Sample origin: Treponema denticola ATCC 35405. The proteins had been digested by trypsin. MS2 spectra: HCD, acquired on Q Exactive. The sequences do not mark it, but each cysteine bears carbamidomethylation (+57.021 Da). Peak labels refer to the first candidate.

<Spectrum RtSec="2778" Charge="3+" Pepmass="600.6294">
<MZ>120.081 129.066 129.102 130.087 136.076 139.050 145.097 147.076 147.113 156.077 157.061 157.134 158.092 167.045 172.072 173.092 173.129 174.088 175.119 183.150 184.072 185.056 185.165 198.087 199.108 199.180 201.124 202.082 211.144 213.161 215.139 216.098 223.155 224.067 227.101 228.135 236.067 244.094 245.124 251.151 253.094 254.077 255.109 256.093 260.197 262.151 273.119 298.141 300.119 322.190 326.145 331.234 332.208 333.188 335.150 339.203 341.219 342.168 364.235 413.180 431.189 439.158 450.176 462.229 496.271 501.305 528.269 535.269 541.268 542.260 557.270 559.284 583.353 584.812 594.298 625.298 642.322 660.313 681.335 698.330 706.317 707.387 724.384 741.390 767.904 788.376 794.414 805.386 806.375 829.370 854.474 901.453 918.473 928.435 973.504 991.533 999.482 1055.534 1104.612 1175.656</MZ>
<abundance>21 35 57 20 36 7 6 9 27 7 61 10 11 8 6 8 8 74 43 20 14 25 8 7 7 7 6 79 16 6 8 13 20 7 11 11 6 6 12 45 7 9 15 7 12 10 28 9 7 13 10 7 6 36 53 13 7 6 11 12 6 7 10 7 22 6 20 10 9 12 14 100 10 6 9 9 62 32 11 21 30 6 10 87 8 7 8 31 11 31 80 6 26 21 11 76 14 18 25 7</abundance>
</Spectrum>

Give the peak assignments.
175.119: y1 +R | 262.151: y2 +S | 333.188: y3 +A | 462.229: y4 +E | 559.284: y5 +P | 706.317: y6 +M(ox) | 805.386: y7 +V | 918.473: y8 +L | 1055.534: y9 +H | 528.269: y9++ | 584.812: y10++ +L | 202.082: b2 +NS | 158.092: y1-NH3 | 245.124: y2-NH3 | 541.268: y5-H2O | 542.260: y5-NH3 | 642.322: y6-CH4SO | 741.390: y7-CH4SO | 854.474: y8-CH4SO | 901.453: y8-NH3 | 991.533: y9-CH4SO | 496.271: y9-CH4SO++ | 1104.612: y10-CH4SO | 1175.656: y11-CH4SO | 184.072: b2-H2O | 185.056: b2-NH3 | 174.088: a2 | 298.141: internal PEA | 322.190: internal ALH | 364.235: internal LHL

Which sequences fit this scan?
  NSSGNTALHLVM(ox)PEASR: confident, 99%
Probably mixed in: NSAVMYCISR/2 at m/z 600.78, with 273.119: b3 | 535.269: y4 | 698.330: y5 | 829.370: y6 | 928.435: y7 | 999.482: y8